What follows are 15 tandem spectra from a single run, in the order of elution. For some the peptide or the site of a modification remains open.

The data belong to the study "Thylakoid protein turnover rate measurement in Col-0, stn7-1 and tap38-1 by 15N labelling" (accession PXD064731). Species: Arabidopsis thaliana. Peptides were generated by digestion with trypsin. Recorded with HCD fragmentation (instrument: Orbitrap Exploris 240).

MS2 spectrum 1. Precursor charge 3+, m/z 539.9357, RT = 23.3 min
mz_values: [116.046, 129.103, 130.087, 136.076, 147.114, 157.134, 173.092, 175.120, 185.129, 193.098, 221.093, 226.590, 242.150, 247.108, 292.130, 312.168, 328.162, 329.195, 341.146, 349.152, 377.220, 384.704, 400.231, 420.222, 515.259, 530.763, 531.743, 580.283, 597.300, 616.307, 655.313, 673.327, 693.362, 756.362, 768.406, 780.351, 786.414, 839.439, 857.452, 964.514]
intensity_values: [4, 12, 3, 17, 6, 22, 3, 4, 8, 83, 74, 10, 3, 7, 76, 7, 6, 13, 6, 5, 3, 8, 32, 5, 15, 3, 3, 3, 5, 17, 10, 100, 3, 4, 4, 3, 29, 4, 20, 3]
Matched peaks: y1-H2O 129.103; y1-NH3 130.087; y1 147.114; b5-NH3 580.283; b5 597.300; b6-NH3 693.362; y7 780.351
Likeliest peptide: KQPDQLQTADGW[+31.9898]AK
Match confidence: very weak
Other candidates: none

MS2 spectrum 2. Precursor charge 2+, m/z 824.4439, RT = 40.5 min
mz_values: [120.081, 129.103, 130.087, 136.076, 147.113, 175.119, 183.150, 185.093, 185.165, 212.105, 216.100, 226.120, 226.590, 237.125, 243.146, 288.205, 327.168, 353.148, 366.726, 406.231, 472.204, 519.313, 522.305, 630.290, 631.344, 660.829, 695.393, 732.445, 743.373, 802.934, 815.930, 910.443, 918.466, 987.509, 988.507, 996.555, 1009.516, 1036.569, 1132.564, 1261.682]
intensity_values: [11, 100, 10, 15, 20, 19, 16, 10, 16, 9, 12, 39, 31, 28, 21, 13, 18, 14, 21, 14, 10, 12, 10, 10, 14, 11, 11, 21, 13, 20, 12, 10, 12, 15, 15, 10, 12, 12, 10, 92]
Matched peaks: imm F 120.081; y1-H2O 129.103; y1-NH3 130.087; y1 147.113; y4 406.231; y5 519.313; internal PQFQE 630.290; y11^2 631.344; y12^2 695.393; internal PQFQEI 743.373; precursor-NH3^2 815.930; y9 1036.569; y11 1261.682
Likeliest peptide: [+43.0058]-TNKPQFQEIIASTK
Match confidence: very weak
Other candidates: none

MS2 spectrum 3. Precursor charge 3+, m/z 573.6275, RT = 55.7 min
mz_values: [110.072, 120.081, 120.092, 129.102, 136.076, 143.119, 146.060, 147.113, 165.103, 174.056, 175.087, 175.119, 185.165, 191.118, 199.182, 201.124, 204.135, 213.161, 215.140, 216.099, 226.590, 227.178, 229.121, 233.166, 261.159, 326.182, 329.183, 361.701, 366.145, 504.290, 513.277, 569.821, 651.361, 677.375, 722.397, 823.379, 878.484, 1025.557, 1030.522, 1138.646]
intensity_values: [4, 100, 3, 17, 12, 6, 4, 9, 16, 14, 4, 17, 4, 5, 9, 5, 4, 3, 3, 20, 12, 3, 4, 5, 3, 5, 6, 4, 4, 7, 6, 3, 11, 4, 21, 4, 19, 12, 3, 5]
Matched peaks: imm F 120.081; y1 175.119; internal SQ 216.099; internal IF-CO 233.166; internal IF 261.159; y5^2 326.182; internal SQI 329.183; y6^2 361.701; b2 366.145; y4 504.290; y9^2 513.277; y10^2 569.821; y5 651.361; y12^2 677.375; y6 722.397; b6-H2O 823.379; y8 878.484; y9 1025.557; y10 1138.646
Likeliest peptide: FW[+31.9898]SQIFGVAFSNKR
Match confidence: strong
Other candidates: none

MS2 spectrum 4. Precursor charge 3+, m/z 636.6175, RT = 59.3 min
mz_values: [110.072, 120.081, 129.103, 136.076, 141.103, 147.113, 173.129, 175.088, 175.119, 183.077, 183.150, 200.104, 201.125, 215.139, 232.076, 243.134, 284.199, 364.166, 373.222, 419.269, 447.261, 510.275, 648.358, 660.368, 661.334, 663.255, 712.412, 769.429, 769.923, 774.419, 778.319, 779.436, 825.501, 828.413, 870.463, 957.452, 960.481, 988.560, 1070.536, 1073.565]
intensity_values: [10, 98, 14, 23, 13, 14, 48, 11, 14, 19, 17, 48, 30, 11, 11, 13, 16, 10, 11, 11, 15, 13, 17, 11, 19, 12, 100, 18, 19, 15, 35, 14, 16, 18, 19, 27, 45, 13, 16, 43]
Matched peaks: y1-H2O 129.103; y1 147.113; b2 232.076; y3 364.166; y5-H2O 663.255; y6 778.319
Likeliest peptide: AC[+57.0215]PTDVLEMIPW[+15.9949]DGC[+57.0215]K
Match confidence: very weak
Other candidates: none

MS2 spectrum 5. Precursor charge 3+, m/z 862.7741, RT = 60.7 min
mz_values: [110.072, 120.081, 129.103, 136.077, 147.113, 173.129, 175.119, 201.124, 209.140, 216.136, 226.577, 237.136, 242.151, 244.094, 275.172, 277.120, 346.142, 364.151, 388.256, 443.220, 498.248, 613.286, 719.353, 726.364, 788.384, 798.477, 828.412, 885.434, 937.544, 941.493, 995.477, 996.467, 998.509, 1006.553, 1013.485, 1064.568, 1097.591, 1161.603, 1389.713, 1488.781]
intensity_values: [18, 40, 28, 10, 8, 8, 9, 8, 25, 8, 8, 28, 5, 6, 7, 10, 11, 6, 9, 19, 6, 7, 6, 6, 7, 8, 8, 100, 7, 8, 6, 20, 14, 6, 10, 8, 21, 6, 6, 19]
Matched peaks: imm F 120.081; y1-H2O 129.103; y1 147.113; y2-NH3 201.124; b2 216.136; internal LQ 242.151; y3 275.172; internal FE 277.120; internal FES-H2O 346.142; internal FES 364.151; y4 388.256; y9^2 443.220; y10-H2O^2 498.248; internal PETGEV 613.286; y7 719.353; y8 788.384; b8 828.412; y9 885.434; b9 941.493; y10-H2O 995.477; y10-NH3 996.467; b10 998.509; y10 1013.485; b11 1097.591
Likeliest peptide: SKPETGEVIGVFESLQPS[-18.0106]DTDLGAK
Match confidence: very weak
Other candidates: SKPETGEVIGVFESLQPSD[-18.0106]TDLGAK (very weak); SKPETGEVIGVFESLQPSDTD[-18.0106]LGAK (very weak)

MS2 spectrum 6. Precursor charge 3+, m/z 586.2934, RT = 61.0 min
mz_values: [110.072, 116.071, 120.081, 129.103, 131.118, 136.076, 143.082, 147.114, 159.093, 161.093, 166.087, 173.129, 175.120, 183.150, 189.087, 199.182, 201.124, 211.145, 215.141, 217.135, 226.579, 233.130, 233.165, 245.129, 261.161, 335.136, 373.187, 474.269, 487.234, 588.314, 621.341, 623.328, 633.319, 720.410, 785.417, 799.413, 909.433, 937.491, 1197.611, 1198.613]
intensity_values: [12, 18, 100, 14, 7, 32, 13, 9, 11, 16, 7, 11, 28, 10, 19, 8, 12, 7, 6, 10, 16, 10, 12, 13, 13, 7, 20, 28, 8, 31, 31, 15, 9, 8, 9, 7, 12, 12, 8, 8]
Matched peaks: imm F 120.081; imm Y 136.076; a2 161.093; y1 175.120; b2 189.087; internal PF-CO 217.135; internal PF 245.129; internal PFQ 373.187; y4 474.269; y5 621.341; y6 720.410
Likeliest peptide: STPFQPYSEVFGIQ[+0.9840]R
Match confidence: weak
Other candidates: STPFQPYSEVFGLQ[+0.9840]R (weak)

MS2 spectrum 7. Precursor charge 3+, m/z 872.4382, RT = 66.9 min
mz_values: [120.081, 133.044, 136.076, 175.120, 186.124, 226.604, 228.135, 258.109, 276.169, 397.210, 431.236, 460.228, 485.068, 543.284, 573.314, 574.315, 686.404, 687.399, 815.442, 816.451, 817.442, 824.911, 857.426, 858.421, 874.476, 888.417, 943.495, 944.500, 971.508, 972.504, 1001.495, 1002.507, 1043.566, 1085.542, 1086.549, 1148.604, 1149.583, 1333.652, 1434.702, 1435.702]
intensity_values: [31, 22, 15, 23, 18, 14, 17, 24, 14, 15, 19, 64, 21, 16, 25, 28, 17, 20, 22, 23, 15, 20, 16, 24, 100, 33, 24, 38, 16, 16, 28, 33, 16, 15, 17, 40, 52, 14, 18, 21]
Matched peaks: imm C(cam) 133.044; y1 175.120; y4 460.228; b5 543.284; y5 573.314; y6 686.404; y7 815.442; y7 isotope 816.451; b8 857.426; y8 943.495
Likeliest peptide: GRDTLGQEINVTC[+57.0215]EVQQ[+0.9840]LLGNNR
Match confidence: strong
Other candidates: none

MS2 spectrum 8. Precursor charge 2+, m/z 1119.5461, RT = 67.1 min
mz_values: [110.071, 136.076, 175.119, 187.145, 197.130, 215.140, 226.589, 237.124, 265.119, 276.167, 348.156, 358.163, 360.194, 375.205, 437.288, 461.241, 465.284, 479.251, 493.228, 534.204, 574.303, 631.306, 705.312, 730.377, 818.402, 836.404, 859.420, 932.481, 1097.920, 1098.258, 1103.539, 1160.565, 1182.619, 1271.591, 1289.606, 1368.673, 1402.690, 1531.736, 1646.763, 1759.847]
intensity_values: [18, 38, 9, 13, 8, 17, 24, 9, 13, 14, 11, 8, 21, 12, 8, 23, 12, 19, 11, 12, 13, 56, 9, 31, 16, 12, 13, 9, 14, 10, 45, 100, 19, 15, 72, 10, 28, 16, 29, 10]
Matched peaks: imm Y 136.076; a2 187.145; b2-H2O 197.130; b2 215.140; internal TY-CO 237.124; internal TY 265.119; internal LDE 358.163; b3-H2O 360.194; b4-H2O 461.241; b4 479.251; internal YTLD 493.228; y7 631.306; y8 730.377; b7-H2O 818.402; b7 836.404; y9 859.420; y11 1103.539; y12 1160.565; y13-H2O 1271.591; y13 1289.606; y14 1402.690; y15 1531.736; y16 1646.763; y17 1759.847
Likeliest peptide: LTYTLDEIEGPFEVGSD[-18.0106]GSVK
Match confidence: weak
Other candidates: LTYTLDEIEGPFEVGS[-18.0106]DGSVK (very weak); LTYTLDEIEGPFEVGSDGS[-18.0106]VK (very weak)

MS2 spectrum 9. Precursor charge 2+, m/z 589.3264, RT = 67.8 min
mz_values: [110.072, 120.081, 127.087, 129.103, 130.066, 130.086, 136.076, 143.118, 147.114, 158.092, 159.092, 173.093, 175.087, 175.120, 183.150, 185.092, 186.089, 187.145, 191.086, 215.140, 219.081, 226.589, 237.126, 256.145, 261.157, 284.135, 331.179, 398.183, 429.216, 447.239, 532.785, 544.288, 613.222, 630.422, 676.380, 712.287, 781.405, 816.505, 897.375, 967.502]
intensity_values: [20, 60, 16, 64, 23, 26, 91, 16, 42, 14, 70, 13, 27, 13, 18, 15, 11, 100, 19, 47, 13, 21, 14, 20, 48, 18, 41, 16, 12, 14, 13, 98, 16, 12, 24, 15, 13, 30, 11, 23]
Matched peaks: imm F 120.081; y1-H2O 129.103; y1-NH3 130.086; y1 147.114; imm W 159.092; a2 183.150; y2-H2O 331.179; y8^2 532.785; y5 781.405; y7 967.502
Likeliest peptide: IPSVFWVW[+15.9949]K
Match confidence: weak
Other candidates: IPSVFW[+15.9949]VWK (very weak)

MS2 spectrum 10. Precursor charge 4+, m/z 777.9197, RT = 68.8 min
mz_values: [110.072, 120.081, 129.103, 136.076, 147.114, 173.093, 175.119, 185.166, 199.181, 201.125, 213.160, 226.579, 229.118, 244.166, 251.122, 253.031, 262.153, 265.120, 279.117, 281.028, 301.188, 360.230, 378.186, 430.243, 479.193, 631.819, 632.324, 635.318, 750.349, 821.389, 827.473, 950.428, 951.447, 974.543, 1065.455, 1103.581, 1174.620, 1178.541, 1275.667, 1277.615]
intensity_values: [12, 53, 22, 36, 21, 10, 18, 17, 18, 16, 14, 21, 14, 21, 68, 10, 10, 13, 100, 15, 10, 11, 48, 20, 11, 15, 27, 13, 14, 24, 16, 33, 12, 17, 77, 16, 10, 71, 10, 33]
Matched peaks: nothing assigned
Likeliest peptide: unassigned

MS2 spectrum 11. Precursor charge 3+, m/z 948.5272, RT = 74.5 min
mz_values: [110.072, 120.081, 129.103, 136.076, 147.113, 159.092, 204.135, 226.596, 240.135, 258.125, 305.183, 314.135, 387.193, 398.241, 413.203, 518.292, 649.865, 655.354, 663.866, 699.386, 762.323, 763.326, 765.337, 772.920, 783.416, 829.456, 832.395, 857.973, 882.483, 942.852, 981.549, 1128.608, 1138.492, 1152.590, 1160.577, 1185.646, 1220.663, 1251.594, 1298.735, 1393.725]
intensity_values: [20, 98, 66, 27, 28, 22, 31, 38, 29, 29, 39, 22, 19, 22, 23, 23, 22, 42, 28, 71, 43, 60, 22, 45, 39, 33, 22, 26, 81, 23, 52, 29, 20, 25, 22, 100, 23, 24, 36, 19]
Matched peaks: imm H 110.072; imm F 120.081; y1-H2O 129.103; y1 147.113; y2 204.135; b2-H2O 240.135; y3 305.183; b3 387.193; y5 518.292; y12^2 649.865; y6 655.354; b12^2 663.866; b13^2 699.386; b14^2 772.920; y7 783.416; b15^2 829.456; b16^2 857.973; y8 882.483; y9 981.549; y10 1128.608; y11 1185.646; y12 1298.735
Likeliest peptide: EKELANGRLAMLAFLGFVVQHNVTGK isolated at M+1
Match confidence: very strong
Other candidates: none

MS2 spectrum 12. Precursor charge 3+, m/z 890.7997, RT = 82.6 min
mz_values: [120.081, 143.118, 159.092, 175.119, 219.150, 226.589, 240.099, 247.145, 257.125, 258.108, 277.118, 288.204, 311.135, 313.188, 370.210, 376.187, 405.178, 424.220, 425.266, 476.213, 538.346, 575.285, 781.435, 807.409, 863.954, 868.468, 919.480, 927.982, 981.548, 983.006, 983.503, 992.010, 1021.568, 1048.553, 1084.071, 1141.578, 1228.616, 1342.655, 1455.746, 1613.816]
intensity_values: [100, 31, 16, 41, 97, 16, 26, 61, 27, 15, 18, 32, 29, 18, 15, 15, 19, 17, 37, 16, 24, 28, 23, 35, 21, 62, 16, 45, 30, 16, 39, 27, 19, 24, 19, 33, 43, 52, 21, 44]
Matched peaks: imm F 120.081; y1 175.119; a2 219.150; b2 247.145; internal QGA 257.125; internal Q[+0.9840]Q 258.108; internal FQ[+0.9840] 277.118; y2 288.204; internal QAL 313.188; internal ALQG 370.210; b3 376.187; internal FQ[+0.9840]Q 405.178; y3 425.266; internal FQ[+0.9840]QA 476.213; y4 538.346; b5 575.285; y6 781.435; y14^2 807.409; y15^2 863.954; y7 868.468; y17^2 927.982; y8 981.548; y18-H2O^2 983.006; y18-NH3^2 983.503; y18^2 992.010; y19^2 1048.553; y20^2 1084.071; y9 1141.578; y10 1228.616; y11 1342.655; y12 1455.746; y14 1613.816
Likeliest peptide: VFQ[+0.9840]QALQGAIGTLNSC[+57.0215]LSNELHLR
Match confidence: strong
Other candidates: none

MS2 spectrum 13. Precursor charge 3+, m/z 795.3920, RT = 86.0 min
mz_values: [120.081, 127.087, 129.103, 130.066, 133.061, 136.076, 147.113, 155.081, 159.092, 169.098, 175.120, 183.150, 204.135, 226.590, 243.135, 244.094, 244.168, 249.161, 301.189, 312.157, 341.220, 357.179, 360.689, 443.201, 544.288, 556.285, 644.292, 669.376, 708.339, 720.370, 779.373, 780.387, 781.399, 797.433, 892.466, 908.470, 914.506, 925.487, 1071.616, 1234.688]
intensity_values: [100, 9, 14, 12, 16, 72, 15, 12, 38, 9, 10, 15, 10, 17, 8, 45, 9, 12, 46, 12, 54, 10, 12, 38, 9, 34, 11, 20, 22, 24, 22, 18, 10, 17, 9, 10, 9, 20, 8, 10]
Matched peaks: y1 175.120; b3-H2O 312.157; internal EIN 357.179; y4 443.201; y5 556.285; b6 644.292; y6 669.376; y7 797.433; y8-NH3 908.470; y8 925.487
Likeliest peptide: DTLGQEINVTC[+57.0215]EVQQLLGN[-17.0265]NR
Match confidence: very weak
Other candidates: DTLGQEINVTC[+57.0215]EVQQLLGNN[-17.0265]R (very weak)

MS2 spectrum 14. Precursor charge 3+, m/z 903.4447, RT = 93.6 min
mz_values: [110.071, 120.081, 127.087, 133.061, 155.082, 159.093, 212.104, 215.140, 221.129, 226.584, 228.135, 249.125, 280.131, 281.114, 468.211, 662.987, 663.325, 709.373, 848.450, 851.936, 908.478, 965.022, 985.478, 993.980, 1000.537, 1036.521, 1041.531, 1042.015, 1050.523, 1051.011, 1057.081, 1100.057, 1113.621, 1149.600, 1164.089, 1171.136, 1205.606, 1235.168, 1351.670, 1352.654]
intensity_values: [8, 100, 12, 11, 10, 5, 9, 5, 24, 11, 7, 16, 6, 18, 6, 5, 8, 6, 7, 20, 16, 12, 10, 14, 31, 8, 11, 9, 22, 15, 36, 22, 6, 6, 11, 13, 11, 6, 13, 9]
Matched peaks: imm H 110.071; imm F 120.081; a2 127.087; y1 133.061; b2 155.082; imm W 159.093; internal TI 215.140; internal TF-CO 221.129; internal NL 228.135; internal TF 249.125; y2 280.131; b17^2 993.980; b9 1036.521; b18-NH3^2 1042.015; b18^2 1050.523; b19^2 1100.057; b10 1149.600; b20^2 1164.089; b21-H2O^2 1205.606; b12 1351.670
Likeliest peptide: GPFENLLQHLSDPWHNTIVQTFN isolated at M+1
Match confidence: very weak
Other candidates: GPFENLLQHLSDPWHNTIVQ[+0.9840]TFN (very weak); GPFENLLQHLSDPWHNTIVQTFN[+0.9840] (very weak)

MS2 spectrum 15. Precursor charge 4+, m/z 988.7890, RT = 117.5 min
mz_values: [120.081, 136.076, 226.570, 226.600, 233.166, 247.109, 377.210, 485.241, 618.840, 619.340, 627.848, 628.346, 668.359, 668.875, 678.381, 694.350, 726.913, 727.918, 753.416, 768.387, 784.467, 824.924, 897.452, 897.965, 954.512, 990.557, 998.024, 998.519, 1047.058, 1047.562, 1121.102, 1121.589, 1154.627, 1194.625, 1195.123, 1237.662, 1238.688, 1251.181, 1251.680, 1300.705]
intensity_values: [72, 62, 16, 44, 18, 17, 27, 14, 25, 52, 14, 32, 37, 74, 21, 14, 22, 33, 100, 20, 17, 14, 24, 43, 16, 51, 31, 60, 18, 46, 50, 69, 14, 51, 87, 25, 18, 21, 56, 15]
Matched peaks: imm F 120.081; imm Y 136.076; y7^2 377.210; b4-H2O 485.241; b10-H2O^2 618.840; b10-NH3^2 619.340; b10^2 627.848; b11-H2O^2 668.359; b11-NH3^2 668.875; b12^2 726.913; y7 753.416; y16^2 897.452; b8 990.557; y19^2 1047.058; b10-NH3 1237.662
Likeliest peptide: [+27.9949]-M[+15.9949]LTLKLFVYTVVIFFVSLFIFGFLSNDPGRNPGR
Match confidence: very weak
Other candidates: none